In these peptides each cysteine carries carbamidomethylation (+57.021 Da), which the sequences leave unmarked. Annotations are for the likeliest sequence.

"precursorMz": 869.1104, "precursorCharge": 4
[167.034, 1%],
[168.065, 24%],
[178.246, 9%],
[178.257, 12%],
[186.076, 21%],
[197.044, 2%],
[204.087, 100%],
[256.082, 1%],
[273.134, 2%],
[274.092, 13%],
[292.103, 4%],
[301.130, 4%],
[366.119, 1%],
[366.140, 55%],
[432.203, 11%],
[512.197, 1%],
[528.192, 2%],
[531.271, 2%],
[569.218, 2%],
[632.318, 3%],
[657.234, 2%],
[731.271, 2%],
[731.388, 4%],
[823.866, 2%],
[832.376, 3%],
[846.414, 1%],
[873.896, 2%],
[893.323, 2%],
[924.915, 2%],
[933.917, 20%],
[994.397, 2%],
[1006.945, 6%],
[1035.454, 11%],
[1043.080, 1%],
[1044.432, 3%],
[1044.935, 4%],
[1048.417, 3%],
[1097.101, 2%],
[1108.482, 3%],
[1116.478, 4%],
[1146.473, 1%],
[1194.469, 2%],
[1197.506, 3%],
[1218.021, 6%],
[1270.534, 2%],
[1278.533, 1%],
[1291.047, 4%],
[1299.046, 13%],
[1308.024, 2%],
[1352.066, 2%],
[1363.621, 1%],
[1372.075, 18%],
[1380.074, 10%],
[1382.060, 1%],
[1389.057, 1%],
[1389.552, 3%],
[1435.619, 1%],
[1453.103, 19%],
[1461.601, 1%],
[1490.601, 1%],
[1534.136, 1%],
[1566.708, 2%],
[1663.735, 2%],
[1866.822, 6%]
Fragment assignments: {"204.087": "HexNAc", "366.140": "HexHexNAc", "168.065": "HexNAc-2H2O", "186.076": "HexNAc-H2O", "933.917": "Y1++", "432.203": "y3", "1035.454": "Y2++", "1866.822": "Y1", "1006.945": "Y1+Fuc++", "731.388": "y6", "301.130": "b2", "1108.482": "Y2+Fuc++", "832.376": "Y0++", "632.318": "y5", "1197.506": "Y4++", "1663.735": "Y0", "528.192": "Hex2HexNAc", "273.134": "a2", "531.271": "y4", "846.414": "y7", "1278.533": "Y5++", "1363.621": "y12", "512.197": "HexHexNAcFuc"}
Peptide call: HYTNSSQDVTVPCR, glycosylated (about 1810 Da of glycan, composition uncertain)
Match confidence: 90%
Runners-up: -

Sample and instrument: The sample under study is from Homo sapiens. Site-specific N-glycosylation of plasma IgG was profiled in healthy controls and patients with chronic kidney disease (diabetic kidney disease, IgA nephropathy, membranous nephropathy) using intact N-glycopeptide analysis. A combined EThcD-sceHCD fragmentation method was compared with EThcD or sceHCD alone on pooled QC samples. Digestion: trypsin. Instrument: Orbitrap Fusion Lumos (fragmentation by HCD).